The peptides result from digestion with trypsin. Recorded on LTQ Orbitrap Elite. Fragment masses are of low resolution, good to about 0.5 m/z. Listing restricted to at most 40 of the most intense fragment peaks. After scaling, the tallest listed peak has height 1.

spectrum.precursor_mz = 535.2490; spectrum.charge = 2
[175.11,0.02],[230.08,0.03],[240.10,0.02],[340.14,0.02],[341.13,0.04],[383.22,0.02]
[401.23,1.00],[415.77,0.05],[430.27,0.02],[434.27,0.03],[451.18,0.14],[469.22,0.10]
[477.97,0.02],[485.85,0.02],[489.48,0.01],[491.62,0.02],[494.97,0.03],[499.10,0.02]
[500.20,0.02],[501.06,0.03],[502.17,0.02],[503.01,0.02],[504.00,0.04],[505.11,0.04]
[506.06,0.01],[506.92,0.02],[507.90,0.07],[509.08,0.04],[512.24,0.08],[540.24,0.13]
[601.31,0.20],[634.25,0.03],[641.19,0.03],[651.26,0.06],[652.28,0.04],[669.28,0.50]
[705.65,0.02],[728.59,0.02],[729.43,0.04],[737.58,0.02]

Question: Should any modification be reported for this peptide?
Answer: Yes, it carries cyclisation to pyroglutamate on the N-terminus.

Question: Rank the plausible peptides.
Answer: [-17.0265]-QQTQAEPER
Confidence: high, 99%

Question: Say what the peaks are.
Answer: y1 at 175.11 | y3 at 401.23 | y5 at 601.31 | y6 at 729.43 | y7^2 at 415.77 | b3 at 341.13 | b4 at 469.22 | b5 at 540.24 | b6 at 669.28 | b4-H2O at 451.18 | b6-H2O at 651.26 | y4-H2O or a5 at 512.24